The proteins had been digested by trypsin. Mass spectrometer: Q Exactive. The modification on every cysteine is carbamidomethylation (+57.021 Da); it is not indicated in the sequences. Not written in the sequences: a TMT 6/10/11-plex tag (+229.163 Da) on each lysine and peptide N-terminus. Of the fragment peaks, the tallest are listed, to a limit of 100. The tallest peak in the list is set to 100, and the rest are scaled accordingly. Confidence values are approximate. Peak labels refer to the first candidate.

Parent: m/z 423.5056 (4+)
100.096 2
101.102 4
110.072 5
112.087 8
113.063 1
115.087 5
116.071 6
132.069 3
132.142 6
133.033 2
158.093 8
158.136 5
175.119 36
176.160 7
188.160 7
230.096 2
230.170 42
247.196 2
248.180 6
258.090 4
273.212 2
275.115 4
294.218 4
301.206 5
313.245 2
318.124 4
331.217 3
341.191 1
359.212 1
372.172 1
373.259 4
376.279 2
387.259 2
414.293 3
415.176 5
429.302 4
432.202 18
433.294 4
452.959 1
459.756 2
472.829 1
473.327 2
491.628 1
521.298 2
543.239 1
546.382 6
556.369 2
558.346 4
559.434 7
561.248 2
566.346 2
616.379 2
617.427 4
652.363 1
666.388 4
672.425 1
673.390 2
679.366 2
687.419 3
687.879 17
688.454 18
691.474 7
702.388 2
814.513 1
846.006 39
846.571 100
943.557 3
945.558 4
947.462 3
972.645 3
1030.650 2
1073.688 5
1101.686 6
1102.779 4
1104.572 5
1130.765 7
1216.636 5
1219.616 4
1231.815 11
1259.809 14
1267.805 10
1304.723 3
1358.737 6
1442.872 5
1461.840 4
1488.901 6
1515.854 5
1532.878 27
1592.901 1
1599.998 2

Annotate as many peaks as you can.
175.119 y(1) +R
432.202 y(3) +PC
561.248 y(4) +E
459.756 y(5)(2+) +K
294.218 b(1)(2+) +K
387.259 b(2)(2+) +W
1130.765 b(3) +K
1259.809 b(4) +E
452.959 b(5)(3+) +P
158.093 y(1)-NH3
318.124 y(2)-NH3
415.176 y(3)-NH3
543.239 y(4)-H2O
559.434 a(1)
1102.779 a(3)
1231.815 a(4)
846.006 precursor(2+)
112.087 imm. R-NH3
230.170 tag ion

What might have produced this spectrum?
KWKEPCR 0.99

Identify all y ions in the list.
y1, y3, y4 and y5.

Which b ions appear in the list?
b1, b2, b3, b4 and b5.